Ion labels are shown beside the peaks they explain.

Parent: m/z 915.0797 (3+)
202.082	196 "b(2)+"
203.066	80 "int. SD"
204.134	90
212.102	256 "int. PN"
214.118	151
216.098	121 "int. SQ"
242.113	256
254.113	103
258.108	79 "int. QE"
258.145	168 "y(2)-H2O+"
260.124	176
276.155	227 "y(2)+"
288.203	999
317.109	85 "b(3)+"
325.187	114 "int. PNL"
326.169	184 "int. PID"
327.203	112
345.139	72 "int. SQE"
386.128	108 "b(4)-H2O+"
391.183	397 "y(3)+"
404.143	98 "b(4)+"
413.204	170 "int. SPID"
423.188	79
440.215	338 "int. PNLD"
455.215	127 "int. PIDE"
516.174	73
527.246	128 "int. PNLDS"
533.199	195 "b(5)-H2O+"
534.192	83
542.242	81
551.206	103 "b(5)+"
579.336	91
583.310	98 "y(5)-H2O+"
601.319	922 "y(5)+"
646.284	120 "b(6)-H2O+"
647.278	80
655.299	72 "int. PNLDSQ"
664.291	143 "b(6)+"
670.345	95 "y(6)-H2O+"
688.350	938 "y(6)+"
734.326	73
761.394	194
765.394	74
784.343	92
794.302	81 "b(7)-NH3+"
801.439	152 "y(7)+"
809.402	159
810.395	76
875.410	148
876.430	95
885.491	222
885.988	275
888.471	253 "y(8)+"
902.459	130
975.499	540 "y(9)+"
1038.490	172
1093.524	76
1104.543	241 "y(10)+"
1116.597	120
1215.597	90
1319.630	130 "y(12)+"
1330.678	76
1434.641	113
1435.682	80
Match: NSDSFIM[+15.9949]SSPNLDSQESSISPIDEK (98%)
Precursor mass error: -0.2 ppm | Taxon: Saccharomyces cerevisiae | Measured neutral mass: 2742.217 Da | Cleavage: one end was not made by the enzyme | Stretches of unproven order: N1-S2, M7-D13, S14-Q15, P21-I22, E24-K25

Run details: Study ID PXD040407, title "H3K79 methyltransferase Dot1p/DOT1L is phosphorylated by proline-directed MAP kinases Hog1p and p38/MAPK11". The sample originates from Saccharomyces cerevisiae. Peptides analysed by nano-LC-MS/MS with HCD on an Orbitrap (Q Exactive). The sample: material: purified Dot1p protein (gel band). Proteins were proteolysed with trypsin. The instrument in this experiment was Q Exactive HF.